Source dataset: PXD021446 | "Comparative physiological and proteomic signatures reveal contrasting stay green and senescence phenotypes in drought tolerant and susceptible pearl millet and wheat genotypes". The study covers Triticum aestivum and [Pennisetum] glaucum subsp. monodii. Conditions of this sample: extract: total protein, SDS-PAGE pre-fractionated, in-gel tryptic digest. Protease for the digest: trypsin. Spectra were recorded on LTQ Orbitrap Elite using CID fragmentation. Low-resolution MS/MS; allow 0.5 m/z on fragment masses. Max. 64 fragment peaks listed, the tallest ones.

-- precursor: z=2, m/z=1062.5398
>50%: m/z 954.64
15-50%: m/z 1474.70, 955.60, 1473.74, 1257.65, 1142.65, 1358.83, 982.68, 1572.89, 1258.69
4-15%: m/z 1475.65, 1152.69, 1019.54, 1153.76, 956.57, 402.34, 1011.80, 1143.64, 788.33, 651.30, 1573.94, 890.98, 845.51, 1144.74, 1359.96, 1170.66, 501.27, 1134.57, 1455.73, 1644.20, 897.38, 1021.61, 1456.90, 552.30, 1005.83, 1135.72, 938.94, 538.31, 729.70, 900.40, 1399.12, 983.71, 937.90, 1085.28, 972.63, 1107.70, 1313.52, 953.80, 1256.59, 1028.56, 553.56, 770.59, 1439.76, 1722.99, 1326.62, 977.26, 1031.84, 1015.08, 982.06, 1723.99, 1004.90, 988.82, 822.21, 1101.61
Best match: LGYFAVDTDSTPENLVLNR - 99%
Precursor mass error: +5.4 ppm | Share of listed intensity explained: 62% | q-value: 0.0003 | Observed mass: 2123.065 Da
Ion assignments: y3 = 402.34 | y4 = 501.27 | b5 = 552.30 | b6 = 651.30 | y8 = 954.64 | y8 isotope = 955.60 | b9 = 982.68 | b9 isotope = 983.71 | y10 = 1142.65 | y10 isotope = 1143.64 | b11-18 = 1152.69 | b11-18 isotope = 1153.76 | b11 = 1170.66 | y11 = 1257.65 | y11 isotope = 1258.69 | y12 = 1358.83 | y12 isotope = 1359.96 | y13-18 = 1455.73 | y13 = 1473.74 | y13 isotope = 1474.70 | y14 = 1572.89 | y14 isotope = 1573.94 | b16 = 1722.99 | b16 isotope = 1723.99